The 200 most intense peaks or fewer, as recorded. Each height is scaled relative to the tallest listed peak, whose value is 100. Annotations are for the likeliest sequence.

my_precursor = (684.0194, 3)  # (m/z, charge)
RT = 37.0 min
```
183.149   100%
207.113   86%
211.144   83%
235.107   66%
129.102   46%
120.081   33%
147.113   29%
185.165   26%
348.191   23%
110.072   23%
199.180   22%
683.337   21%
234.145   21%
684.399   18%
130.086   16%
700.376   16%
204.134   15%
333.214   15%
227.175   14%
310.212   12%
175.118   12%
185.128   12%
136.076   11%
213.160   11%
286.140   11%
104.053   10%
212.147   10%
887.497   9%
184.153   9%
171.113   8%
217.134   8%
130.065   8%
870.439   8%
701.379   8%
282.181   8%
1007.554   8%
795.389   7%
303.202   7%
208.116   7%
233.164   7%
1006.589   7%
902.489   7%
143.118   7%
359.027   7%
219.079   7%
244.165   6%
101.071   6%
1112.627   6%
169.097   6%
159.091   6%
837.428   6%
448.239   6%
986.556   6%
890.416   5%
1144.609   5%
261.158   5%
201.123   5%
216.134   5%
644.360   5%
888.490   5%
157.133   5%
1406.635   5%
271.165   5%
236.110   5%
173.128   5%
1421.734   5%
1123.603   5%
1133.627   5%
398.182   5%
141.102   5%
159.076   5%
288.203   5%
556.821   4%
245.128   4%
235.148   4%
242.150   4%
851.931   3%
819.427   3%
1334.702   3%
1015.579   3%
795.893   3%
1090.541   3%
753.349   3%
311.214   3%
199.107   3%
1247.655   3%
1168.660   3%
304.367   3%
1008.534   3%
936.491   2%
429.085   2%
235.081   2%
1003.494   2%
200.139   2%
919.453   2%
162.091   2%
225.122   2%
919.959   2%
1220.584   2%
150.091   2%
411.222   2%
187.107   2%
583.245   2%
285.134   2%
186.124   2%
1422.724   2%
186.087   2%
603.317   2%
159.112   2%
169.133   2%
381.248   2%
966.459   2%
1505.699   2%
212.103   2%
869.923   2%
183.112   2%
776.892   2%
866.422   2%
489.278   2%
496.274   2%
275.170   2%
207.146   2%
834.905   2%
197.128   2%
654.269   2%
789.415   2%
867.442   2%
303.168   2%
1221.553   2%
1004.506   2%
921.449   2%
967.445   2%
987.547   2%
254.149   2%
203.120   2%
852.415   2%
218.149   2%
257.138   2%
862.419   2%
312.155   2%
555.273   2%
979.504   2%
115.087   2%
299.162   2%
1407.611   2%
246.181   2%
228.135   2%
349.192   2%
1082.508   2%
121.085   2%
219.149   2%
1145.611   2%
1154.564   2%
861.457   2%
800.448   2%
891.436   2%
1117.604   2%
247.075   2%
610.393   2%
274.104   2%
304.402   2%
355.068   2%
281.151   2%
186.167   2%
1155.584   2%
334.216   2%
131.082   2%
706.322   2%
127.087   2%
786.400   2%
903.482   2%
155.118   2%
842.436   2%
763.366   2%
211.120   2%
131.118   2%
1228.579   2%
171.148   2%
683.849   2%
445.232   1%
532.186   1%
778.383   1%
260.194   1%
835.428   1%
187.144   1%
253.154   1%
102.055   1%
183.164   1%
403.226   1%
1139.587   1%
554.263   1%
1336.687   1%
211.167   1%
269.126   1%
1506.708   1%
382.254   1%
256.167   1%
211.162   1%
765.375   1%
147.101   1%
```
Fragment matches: 147.113 (y1 +K); 204.134 (y2 +G); 303.202 (y3 +V); 489.278 (y4 +W); 603.317 (y5 +N); 700.376 (y6 +P); 837.428 (y7 +H); 936.491 (y8 +V); 1007.554 (y9 +A); 1144.609 (y10 +H); 795.389 (y15++); 851.931 (y16++ +L); 235.107 (b2 +SF); 348.191 (b3 +L); 835.428 (b8); 129.102 (y1-H2O); 130.086 (y1-NH3); 186.124 (y2-H2O); 187.107 (y2-NH3); 786.400 (y15-H2O++); 207.113 (a2); 274.104 (internal SAD); 398.182 (internal PNW); 445.232 (internal HAVH); 110.072 (imm H); 120.081 (imm F); 159.091 (imm W); 121.085 (imm F 13C); 208.116 (a2 13C); 236.110 (b2 13C); 349.192 (b3 13C); 701.379 (y6 13C); 795.893 (y15++ 13C); 1145.611 (y10 13C)
Assignment: SFLLSADTAHAVHPNWVGK (99%)
Modified residues: none | Elemental formula: C94H140N26O26 | Theoretical neutral mass: 2049.0432 Da | Cleavages seen: 14 of 18 | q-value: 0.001 | Precursor neutral mass: 2049.036 Da

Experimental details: Species: Prorocentrum donghaiense. Sample conditions: material: cells (field phytoplankton); setting: coastal sea, dinoflagellate bloom area; extract: tryptic peptides, high-pH reversed-phase fraction. Digestion protease: trypsin. Setup: Q Exactive HF, HCD.